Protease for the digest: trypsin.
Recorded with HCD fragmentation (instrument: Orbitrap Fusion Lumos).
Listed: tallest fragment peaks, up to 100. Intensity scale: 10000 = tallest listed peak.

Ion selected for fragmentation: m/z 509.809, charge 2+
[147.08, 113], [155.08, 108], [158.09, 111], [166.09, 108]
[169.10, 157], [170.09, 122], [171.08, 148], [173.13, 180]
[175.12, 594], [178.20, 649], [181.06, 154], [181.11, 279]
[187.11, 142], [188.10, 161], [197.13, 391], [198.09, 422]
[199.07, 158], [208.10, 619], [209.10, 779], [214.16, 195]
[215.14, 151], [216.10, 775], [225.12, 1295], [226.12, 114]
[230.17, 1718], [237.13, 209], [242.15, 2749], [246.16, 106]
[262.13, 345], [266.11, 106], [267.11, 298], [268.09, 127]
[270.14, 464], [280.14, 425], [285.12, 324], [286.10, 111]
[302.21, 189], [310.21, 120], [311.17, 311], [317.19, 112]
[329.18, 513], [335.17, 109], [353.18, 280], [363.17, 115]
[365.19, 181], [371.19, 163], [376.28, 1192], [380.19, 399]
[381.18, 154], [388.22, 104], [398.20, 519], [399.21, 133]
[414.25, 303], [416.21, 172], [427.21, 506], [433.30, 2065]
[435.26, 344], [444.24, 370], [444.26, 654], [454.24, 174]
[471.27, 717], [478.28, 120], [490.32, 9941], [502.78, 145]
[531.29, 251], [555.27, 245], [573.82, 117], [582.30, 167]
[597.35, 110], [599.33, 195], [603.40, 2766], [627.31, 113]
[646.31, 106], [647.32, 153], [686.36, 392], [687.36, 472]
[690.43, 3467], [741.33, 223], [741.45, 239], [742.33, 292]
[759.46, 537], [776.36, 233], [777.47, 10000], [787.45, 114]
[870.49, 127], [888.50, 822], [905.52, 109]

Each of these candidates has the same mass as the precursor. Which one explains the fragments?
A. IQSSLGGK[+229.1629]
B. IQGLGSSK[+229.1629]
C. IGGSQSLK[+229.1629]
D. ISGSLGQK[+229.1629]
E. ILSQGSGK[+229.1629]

A. b and y ions matched in the spectrum: 11 for A, 4 for B, 2 for C, 2 for D and 3 for E.

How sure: 0.99
Peak identities: 376.28 (y(1)), 433.30 (y(2)), 490.32 (y(3)), 603.40 (y(4)), 302.21 (y(4)++), 690.43 (y(5)), 777.47 (y(6)), 905.52 (y(7)), 242.15 (b(2)), 329.18 (b(3)), 416.21 (b(4)), 759.46 (y(6)-H2O), 888.50 (y(7)-NH3), 444.26 (y(7)-H2O++), 225.12 (b(2)-NH3), 311.17 (b(3)-H2O), 398.20 (b(4)-H2O), 214.16 (a(2)), 388.22 (a(4)), 188.10 (internal QS-CO), 198.09 (internal QS-H2O), 216.10 (internal QS), 230.17 (intact tag)